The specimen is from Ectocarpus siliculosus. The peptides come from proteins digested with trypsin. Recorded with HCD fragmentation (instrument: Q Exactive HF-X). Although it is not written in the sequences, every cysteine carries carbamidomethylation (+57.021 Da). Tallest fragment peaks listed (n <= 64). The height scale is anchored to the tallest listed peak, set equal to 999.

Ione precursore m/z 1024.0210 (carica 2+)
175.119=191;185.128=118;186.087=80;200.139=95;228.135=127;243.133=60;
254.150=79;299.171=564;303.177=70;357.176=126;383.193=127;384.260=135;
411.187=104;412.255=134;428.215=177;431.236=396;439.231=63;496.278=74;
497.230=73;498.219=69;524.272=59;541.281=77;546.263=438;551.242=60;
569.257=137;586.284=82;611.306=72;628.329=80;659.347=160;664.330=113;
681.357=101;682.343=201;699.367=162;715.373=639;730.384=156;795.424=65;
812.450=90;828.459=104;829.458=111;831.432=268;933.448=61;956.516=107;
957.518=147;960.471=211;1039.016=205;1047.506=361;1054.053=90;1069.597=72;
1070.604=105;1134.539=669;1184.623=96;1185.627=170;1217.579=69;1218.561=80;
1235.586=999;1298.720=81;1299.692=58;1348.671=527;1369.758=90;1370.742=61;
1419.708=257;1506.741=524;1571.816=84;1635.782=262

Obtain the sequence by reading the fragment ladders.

For the precursor at m/z 1024.0210 in charge state 2+, the neutral mass is 2046.027 Da.

With water plus a proton (19.018) as the starting point, the y ladder from the C-terminus reads:
y1 175.119: +156.101 = R
y2 303.177: +128.058 = Q
y3 431.236: +128.059 = Q
y4 546.263: +115.027 = D
y5 659.347: +113.084 = L/I
y6 730.384: +71.037 = A
y7 831.432: +101.048 = T
y8 960.471: +129.039 = E
y9 1047.506: +87.035 = S
y10 1134.539: +87.033 = S
y11 1235.586: +101.047 = T
y12 1348.671: +113.085 = L/I
y13 1419.708: +71.037 = A
y14 1506.741: +87.033 = S
y15 1635.782: +129.041 = E
MH+ exceeds the last y ion by 411.25, corresponding to an unresolved gap

b ladder, read from the N-terminal end, beginning with a proton (1.007):
b2 185.128: +184.121 = possibly A + L/I
b3 299.171: +114.043 = N
b4 412.255: +113.084 = L/I
b6 628.329: +216.074 = possibly D + T, or E + S
b7 699.367: +71.038 = A
b8 812.450: +113.083 = L/I

From these steps alone: <gap 184.121>NLESALTSSETALDQQR. L = Leu or Ile.

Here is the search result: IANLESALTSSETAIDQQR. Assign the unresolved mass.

IA accounts for the 184.121 gap (calc. 184.121).
Peptide mass: 2046.023 Da (calculated).

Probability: 99%
Peak assignments:
- 1235.59: y11
- 1134.54: y10
- 299.17: b3
- 1348.67: y12
- 1506.74: y14
- 546.26: y4
- 431.24: y3
- 1047.51: y9
- 831.43: y7
- 1635.78: y15
- 1419.71: y13
- 960.47: y8
- 682.34: b7-NH3
- 175.12: y1
- 428.22: ANLE internal
- 699.37: b7
- 659.35: y5
- 730.38: y6
- 384.26: a4
- 412.26: b4
- 228.14: NL internal
- 357.18: NLE internal
- 185.13: b2
- 681.36: b7-H2O
- 200.14: NL-CO internal
- 812.45: b8
- 186.09: AN internal
- 628.33: b6
- 1218.56: y11-NH3
- 611.31: b6-NH3
- 303.18: y2
- 1217.58: y11-H2O
- 795.42: b8-NH3
- 243.13: LE internal
- 524.27: b5-NH3